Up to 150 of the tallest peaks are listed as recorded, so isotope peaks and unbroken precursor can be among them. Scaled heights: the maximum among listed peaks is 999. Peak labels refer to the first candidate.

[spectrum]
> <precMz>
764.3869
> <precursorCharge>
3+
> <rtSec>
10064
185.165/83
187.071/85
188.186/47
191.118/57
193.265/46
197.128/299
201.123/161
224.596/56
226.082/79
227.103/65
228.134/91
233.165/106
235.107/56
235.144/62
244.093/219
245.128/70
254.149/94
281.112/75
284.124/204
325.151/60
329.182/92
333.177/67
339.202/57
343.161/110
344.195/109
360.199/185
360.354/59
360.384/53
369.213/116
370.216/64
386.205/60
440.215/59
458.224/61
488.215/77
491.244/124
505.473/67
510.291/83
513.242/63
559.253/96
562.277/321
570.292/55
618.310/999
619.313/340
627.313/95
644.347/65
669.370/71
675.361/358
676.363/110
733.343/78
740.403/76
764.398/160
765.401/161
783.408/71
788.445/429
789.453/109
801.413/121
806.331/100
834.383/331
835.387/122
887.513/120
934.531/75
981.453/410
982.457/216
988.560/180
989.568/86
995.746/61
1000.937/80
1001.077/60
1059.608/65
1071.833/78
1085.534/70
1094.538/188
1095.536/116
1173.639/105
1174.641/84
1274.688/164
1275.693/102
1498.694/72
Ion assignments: y3 +GEK at 333.177, y6 +PST at 618.310, y7 +D at 733.343, y8 +T at 834.383, y9 +F at 981.453, y10 +L at 1094.538, b4 at 329.182, b5 +E at 458.224, b8 +PVF at 801.413, b3-H2O at 254.149, b5-H2O at 440.215, b8-H2O at 783.408, internal GEP at 284.124, internal PSTG at 343.161, internal PVF at 344.195, internal PEGIL at 510.291, internal PVFPE at 570.292, internal PVFPEG at 627.313, y6 13C at 619.313, y8 13C at 835.387, y9 13C at 982.457, y10 13C at 1095.536
Leading candidate: ASLGEPVFPEGILFTDPSTGEK, 90%
Mods: none | Calculated monoisotopic mass: 2290.1369 Da | Precursor mass error: +0.9 ppm | Matched intensity: 40% | Bond coverage: 9 of 21 | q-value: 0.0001 | Protein match: Thiol:disulfide interchange protein DsbD (dsbD, Q8KDH5) | Order not fixed by the main ion series: A1-G4, P6-F8, P9-I12, P17-T19, G20-K22

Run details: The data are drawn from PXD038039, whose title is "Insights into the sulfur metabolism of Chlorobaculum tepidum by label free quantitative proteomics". Organism: Chlorobaculum tepidum TLS. Digestion was done with trypsin. Tandem mass spectra were obtained by HCD.